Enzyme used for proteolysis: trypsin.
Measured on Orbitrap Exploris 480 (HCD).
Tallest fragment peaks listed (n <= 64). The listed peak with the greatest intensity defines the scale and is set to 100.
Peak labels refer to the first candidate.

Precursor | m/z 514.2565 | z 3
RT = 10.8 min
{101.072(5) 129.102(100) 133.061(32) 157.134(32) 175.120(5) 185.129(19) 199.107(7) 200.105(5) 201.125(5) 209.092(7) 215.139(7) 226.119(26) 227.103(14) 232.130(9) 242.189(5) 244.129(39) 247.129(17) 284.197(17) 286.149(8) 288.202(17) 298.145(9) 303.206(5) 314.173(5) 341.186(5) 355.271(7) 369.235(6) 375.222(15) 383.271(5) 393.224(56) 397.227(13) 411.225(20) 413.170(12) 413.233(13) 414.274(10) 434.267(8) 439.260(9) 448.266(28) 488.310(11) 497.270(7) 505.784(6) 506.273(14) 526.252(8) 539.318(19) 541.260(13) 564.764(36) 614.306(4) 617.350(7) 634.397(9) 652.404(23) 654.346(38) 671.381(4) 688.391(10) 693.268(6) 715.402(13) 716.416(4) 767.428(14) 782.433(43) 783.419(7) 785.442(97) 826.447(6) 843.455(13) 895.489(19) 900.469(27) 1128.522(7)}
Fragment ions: 564.764 -> y9++ | 157.134 -> a2+ | 185.129 -> b2+ | 1128.522 -> y9+ | 314.173 -> b3+ | 175.120 -> y1+ | 614.306 -> y10++
Rank 1: AIEVPEEDEEKPR
Reliability: probable, 90%
Formula: C65H105N17O26; Theoretical neutral mass: 1539.7417 Da; Precursor error: +3.9 ppm; Matched intensity: 10%; Order not shown by the fragments: A1-I2, P5-P12